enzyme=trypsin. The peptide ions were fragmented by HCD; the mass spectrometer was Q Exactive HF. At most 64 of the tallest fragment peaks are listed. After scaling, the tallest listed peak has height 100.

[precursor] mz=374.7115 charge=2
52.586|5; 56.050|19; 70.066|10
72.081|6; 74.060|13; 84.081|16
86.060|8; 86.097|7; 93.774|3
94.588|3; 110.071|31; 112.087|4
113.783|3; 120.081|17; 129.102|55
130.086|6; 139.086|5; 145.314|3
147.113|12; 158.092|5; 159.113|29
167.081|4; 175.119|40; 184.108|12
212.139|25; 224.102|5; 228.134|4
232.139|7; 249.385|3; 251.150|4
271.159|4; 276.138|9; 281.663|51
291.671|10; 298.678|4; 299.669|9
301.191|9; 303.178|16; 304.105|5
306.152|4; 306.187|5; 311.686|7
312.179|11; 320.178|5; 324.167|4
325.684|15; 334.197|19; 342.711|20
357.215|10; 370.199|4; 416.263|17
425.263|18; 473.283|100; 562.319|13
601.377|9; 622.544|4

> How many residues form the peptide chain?
A total of 7 residues.

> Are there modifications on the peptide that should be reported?
Yes. What should be reported: oxidation on M1.

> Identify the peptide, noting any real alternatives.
{"M(ox)KGLAGR": "secure"}

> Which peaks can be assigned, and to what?
| m/z | ion |
|---|---|
| 473.283 | y5 |
| 175.119 | y1 |
| 212.139 | b2-64 |
| 342.711 | precursor-64(2+) |
| 416.263 | y4 |
| 84.081 | imm K-17 |
| 303.178 | y3 |
| 276.138 | b2 |
| 601.377 | y6 |
| 301.191 | y6(2+) |
| 86.097 | imm L/I |
| 232.139 | y2 |
| 158.092 | y1-17 |
| 112.087 | imm R-17 |

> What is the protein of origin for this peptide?
Large ribosomal subunit protein uL16 (rplP, A0ABY0UQY8, Maribacter dokdonensis), residues 17 to 23.